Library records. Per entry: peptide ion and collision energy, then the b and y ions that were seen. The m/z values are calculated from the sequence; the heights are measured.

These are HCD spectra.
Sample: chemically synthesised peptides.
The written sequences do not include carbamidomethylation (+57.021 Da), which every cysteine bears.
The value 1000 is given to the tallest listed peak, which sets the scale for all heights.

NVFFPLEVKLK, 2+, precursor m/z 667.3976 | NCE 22
  mz: 147.113, intensity: 70, ion: y1
  mz: 214.119, intensity: 800, ion: b2
  mz: 260.197, intensity: 60, ion: y2
  mz: 361.187, intensity: 780, ion: b3
  mz: 388.292, intensity: 70, ion: y3
  mz: 413.773, intensity: 90, ion: y7^2
  mz: 487.308, intensity: 40, ion: y8^2
  mz: 487.360, intensity: 30, ion: y4
  mz: 508.255, intensity: 290, ion: b4
  mz: 560.842, intensity: 630, ion: y9^2
  mz: 610.376, intensity: 70, ion: y10^2
  mz: 616.403, intensity: 30, ion: y5
  mz: 729.487, intensity: 30, ion: y6
  mz: 826.540, intensity: 1000, ion: y7
  mz: 847.435, intensity: 20, ion: b7
  mz: 946.503, intensity: 50, ion: b8
  mz: 973.608, intensity: 560, ion: y8
  mz: 1074.598, intensity: 10, ion: b9
  mz: 1120.677, intensity: 910, ion: y9
  mz: 1187.682, intensity: 50, ion: b10

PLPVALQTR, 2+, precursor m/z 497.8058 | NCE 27
  mz: 211.144, intensity: 250, ion: b2
  mz: 392.737, intensity: 1000, ion: y7^2
  mz: 404.225, intensity: 20, ion: y3
  mz: 449.279, intensity: 40, ion: y8^2
  mz: 517.309, intensity: 30, ion: y4
  mz: 588.346, intensity: 150, ion: y5
  mz: 687.415, intensity: 40, ion: y6
  mz: 784.468, intensity: 460, ion: y7

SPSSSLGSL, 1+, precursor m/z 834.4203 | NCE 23
  mz: 185.092, intensity: 70, ion: b2
  mz: 219.134, intensity: 20, ion: y2
  mz: 272.124, intensity: 80, ion: b3
  mz: 276.155, intensity: 50, ion: y3
  mz: 359.156, intensity: 180, ion: b4
  mz: 389.239, intensity: 70, ion: y4
  mz: 446.188, intensity: 440, ion: b5
  mz: 476.271, intensity: 150, ion: y5
  mz: 559.272, intensity: 1000, ion: b6
  mz: 563.304, intensity: 160, ion: y6
  mz: 616.294, intensity: 590, ion: b7
  mz: 650.336, intensity: 110, ion: y7
  mz: 703.326, intensity: 780, ion: b8
  mz: 747.388, intensity: 110, ion: y8

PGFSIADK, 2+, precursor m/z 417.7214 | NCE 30
  mz: 147.113, intensity: 270, ion: y1
  mz: 155.081, intensity: 380, ion: b2
  mz: 262.140, intensity: 260, ion: y2
  mz: 302.150, intensity: 110, ion: b3
  mz: 333.177, intensity: 300, ion: y3
  mz: 340.684, intensity: 20, ion: y6^2
  mz: 389.182, intensity: 110, ion: b4
  mz: 446.261, intensity: 110, ion: y4
  mz: 502.266, intensity: 50, ion: b5
  mz: 533.293, intensity: 270, ion: y5
  mz: 680.361, intensity: 290, ion: y6
  mz: 688.330, intensity: 50, ion: b7
  mz: 737.383, intensity: 1000, ion: y7

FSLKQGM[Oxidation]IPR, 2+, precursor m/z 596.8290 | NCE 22
  mz: 175.119, intensity: 100, ion: y1
  mz: 235.108, intensity: 120, ion: b2
  mz: 272.172, intensity: 250, ion: y2
  mz: 331.187, intensity: 80, ion: b6^2
  mz: 348.192, intensity: 60, ion: b3
  mz: 385.256, intensity: 60, ion: y3
  mz: 423.237, intensity: 460, ion: y7^2
  mz: 476.287, intensity: 190, ion: b4
  mz: 479.779, intensity: 710, ion: y8^2
  mz: 523.295, intensity: 340, ion: y9^2
  mz: 532.291, intensity: 40, ion: y4
  mz: 589.313, intensity: 880, ion: y5
  mz: 604.345, intensity: 300, ion: b5
  mz: 717.371, intensity: 1000, ion: y6
  mz: 845.466, intensity: 250, ion: y7
  mz: 921.486, intensity: 180, ion: b8

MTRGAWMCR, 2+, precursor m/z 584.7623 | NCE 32
  mz: 175.119, intensity: 740, ion: y1
  mz: 233.095, intensity: 150, ion: b2
  mz: 335.150, intensity: 120, ion: y2
  mz: 352.171, intensity: 90, ion: b6^2
  mz: 389.197, intensity: 220, ion: b3
  mz: 466.190, intensity: 160, ion: y3
  mz: 468.718, intensity: 170, ion: y7^2
  mz: 517.255, intensity: 150, ion: b5
  mz: 519.242, intensity: 140, ion: y8^2
  mz: 652.269, intensity: 280, ion: y4
  mz: 703.334, intensity: 380, ion: b6
  mz: 723.307, intensity: 130, ion: y5
  mz: 780.328, intensity: 1000, ion: y6
  mz: 834.375, intensity: 570, ion: b7
  mz: 994.406, intensity: 210, ion: b8

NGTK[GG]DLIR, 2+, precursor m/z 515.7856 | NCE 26
  mz: 172.072, intensity: 70, ion: b2
  mz: 175.119, intensity: 380, ion: y1
  mz: 273.119, intensity: 90, ion: b3
  mz: 288.203, intensity: 180, ion: y2
  mz: 379.730, intensity: 90, ion: y5^2
  mz: 401.287, intensity: 210, ion: y3
  mz: 430.253, intensity: 330, ion: y6^2
  mz: 458.764, intensity: 1000, ion: y7^2
  mz: 743.368, intensity: 60, ion: b6
  mz: 758.452, intensity: 460, ion: y5
  mz: 856.452, intensity: 60, ion: b7
  mz: 859.500, intensity: 230, ion: y6
  mz: 916.521, intensity: 210, ion: y7